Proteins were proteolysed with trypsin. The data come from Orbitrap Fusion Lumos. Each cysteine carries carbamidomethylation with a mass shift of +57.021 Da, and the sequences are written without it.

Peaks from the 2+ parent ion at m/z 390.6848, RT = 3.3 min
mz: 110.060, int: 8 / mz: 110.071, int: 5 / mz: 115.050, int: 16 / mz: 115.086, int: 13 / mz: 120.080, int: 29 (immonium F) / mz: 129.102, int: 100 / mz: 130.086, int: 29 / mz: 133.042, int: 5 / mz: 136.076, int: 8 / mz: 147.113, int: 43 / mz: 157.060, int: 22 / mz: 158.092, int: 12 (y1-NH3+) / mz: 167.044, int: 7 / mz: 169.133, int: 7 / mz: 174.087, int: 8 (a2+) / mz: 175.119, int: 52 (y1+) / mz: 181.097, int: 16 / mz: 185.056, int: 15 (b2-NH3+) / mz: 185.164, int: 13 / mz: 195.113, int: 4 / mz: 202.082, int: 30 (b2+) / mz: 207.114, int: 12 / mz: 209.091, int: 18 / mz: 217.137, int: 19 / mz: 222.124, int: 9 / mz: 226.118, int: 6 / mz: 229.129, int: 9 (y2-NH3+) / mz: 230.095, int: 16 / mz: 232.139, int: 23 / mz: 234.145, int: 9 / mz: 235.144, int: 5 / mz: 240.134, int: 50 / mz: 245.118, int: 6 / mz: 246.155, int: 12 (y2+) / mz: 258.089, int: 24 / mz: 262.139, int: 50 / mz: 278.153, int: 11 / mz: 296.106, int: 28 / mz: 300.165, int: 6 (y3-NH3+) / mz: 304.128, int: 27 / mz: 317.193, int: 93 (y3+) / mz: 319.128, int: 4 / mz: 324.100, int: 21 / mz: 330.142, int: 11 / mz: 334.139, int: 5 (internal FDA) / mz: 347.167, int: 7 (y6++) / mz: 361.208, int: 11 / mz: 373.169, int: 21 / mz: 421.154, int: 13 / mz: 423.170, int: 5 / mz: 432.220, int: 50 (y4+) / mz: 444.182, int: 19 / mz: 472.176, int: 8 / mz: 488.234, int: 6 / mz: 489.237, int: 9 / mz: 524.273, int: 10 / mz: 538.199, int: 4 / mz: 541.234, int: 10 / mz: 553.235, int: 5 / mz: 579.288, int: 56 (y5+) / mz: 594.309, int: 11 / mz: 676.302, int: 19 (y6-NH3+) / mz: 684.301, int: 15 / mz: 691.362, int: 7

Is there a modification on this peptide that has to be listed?
None to report.

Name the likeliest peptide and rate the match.
SNFDAAR
Confidence: very strong, 99%

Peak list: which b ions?
b2.

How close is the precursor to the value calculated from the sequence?
The expected m/z is 390.6854, making the error -1.5 ppm.

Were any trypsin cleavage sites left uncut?
Zero.